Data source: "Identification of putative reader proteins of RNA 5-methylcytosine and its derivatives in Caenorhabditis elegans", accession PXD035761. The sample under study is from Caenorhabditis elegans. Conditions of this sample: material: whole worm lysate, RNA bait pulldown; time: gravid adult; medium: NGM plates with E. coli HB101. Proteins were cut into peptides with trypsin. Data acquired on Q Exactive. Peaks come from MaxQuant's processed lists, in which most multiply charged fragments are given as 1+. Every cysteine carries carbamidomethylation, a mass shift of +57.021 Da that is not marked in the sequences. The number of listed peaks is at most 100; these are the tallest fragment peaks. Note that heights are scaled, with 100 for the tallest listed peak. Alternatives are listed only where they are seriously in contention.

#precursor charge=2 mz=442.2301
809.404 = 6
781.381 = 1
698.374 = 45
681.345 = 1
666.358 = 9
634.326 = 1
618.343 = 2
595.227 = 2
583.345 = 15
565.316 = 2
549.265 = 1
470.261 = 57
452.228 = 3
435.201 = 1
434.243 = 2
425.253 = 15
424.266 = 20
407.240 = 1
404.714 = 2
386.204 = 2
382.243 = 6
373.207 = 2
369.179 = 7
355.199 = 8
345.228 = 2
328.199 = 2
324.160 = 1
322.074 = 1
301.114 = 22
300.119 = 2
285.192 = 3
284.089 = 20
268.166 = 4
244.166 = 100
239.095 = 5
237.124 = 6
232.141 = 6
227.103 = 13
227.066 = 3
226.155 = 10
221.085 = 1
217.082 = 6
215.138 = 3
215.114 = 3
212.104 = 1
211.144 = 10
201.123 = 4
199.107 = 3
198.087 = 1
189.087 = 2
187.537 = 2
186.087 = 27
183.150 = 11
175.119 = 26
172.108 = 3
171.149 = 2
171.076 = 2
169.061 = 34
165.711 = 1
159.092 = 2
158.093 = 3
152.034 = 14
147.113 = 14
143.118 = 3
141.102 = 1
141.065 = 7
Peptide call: GQDLPEPK (very strong, 99%)
Modified residues: none
Formula: C38H62N10O14
Mass error: +1.1 ppm
Share of listed intensity explained: 67%
Bonds covered: 6 of 7
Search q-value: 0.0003
Species: Caenorhabditis elegans
Ion assignments: 147.11 [y(1)] | 158.09 [a(2)] | 169.06 [b(2)-NH3] | 183.15 [LP-CO internal] | 186.09 [b(2)] | 199.11 [PE-CO internal] | 211.14 [LP internal] | 226.16 [y(2)-H2O] | 227.10 [PE internal] | 244.17 [y(2)] | 284.09 [b(3)-NH3] | 301.11 [b(3)] | 355.20 [y(3)-H2O] | 373.21 [y(3)] | 404.71 [y(7)-H2O++] | 470.26 [y(4)] | 583.35 [y(5)] | 681.35 [y(6)-NH3] | 698.37 [y(6)] | 809.40 [y(7)-NH3]